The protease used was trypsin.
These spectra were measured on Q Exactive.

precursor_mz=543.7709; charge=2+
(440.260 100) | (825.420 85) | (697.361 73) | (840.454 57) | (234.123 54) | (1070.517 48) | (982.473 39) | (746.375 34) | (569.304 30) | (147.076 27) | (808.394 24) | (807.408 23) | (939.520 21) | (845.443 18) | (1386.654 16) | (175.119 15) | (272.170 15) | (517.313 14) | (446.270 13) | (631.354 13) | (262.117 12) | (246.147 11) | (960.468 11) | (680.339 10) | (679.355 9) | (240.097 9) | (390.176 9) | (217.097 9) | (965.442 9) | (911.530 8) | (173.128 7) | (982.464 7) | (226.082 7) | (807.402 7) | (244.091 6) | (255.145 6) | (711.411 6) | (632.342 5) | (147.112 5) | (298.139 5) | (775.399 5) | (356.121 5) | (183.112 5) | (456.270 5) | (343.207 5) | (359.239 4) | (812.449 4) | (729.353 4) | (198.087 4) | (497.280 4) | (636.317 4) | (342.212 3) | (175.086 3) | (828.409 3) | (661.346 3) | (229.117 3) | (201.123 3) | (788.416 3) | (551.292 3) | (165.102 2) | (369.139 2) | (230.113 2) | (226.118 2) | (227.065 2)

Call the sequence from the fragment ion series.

The precursor m/z of 543.7709 at charge 2+ translates to a neutral mass of 1085.527 Da.

The y-ion series, read from the C-terminus, with a start of 19.018 (water plus a proton):
y1 175.119: +156.101 = R
y2 272.170: +97.051 = P
y3 343.207: +71.037 = A
y4 440.260: +97.053 = P
y5 569.304: +129.044 = E
y6 697.361: +128.057 = Q
y7 825.420: +128.059 = Q
From the last y ion to the whole peptide (MH+): 261.11 = a gap that may be F + N (this step gives no order)

b ions in order from the N-terminus, measured from a proton (1.007):
b2 262.117: +261.110 = a gap that may be F + N (this step gives no order)
b3 390.176: +128.059 = Q

Putting the steps together: [261.110]QQEPAPR. This is not a full sequence.

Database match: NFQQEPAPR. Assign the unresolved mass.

- NF: calculated 261.111, observed 261.110
Total: 1085.525 Da calculated, 1085.527 Da from the precursor.

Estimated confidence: very strong, 99%
Interpreted peaks: 175.119: y1 | 234.123: a2 | 255.145: y2-NH3 | 262.117: b2 | 272.170: y2 | 298.139: internal-EPA | 343.207: y3 | 390.176: b3 | 440.260: y4 | 551.292: y5-H2O | 569.304: y5 | 679.355: y6-H2O | 680.339: y6-NH3 | 697.361: y6 | 807.408: y7-H2O | 808.394: y7-NH3 | 825.420: y7